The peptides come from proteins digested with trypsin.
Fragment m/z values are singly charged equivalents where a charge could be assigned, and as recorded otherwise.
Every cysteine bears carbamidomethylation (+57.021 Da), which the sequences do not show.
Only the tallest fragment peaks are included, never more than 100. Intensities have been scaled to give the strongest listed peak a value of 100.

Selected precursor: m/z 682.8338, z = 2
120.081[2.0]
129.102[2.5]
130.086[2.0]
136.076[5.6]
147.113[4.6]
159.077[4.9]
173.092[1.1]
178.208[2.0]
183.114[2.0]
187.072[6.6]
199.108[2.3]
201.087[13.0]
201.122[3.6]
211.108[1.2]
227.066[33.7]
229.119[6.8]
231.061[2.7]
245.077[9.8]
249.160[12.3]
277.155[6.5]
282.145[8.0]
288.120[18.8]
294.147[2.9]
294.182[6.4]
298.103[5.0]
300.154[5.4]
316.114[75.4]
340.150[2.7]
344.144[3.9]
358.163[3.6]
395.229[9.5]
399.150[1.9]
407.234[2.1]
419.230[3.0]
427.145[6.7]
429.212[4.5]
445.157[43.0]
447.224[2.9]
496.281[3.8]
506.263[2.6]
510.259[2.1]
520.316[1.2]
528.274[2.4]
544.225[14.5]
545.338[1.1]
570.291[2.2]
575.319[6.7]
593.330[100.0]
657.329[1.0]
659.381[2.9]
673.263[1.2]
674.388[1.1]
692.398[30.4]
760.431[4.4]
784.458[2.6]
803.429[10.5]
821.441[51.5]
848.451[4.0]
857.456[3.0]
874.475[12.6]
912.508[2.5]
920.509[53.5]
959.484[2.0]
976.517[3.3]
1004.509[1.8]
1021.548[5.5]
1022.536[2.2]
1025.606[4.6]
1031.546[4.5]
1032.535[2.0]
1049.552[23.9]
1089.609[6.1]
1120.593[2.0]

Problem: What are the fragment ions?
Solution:
593.330 y5
316.114 b3
920.509 y8
821.441 y7
445.157 b4
227.066 b2-H2O
692.398 y6
1049.552 y9
288.120 a3
544.225 b5
201.087 internal AE
803.429 y7-H2O
245.077 b2
395.229 y3
282.145 internal AEV-H2O
229.119 internal EV
427.145 b4-H2O
575.319 y5-H2O
187.072 internal DA
277.155 y2-NH3
294.182 y2
300.154 internal AEV
298.103 b3-H2O
159.077 internal DA-CO
147.113 y1
1031.546 y9-H2O
496.281 y4
201.122 internal EV-CO
358.163 internal EVE
447.224 internal PTTF
340.150 internal EVE-H2O
129.102 y1-H2O
199.108 internal PT
1120.593 y10
120.081 F immonium
130.086 y1-NH3
1032.535 y9-NH3
673.263 b6
211.108 internal EV-H2O
173.092 internal AE-CO
674.388 y6-H2O

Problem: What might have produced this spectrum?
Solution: [Acetyl]-SDAEVEVPTTFK - almost certain

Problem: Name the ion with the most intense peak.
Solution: The peak at m/z 593.330 is y5: the last 5 residues (PTTFK), charge 1+.

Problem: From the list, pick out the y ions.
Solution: y1, y2, y3, y4, y5, y6, y7, y8, y9 and y10.

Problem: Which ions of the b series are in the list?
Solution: b2, b3, b4, b5 and b6.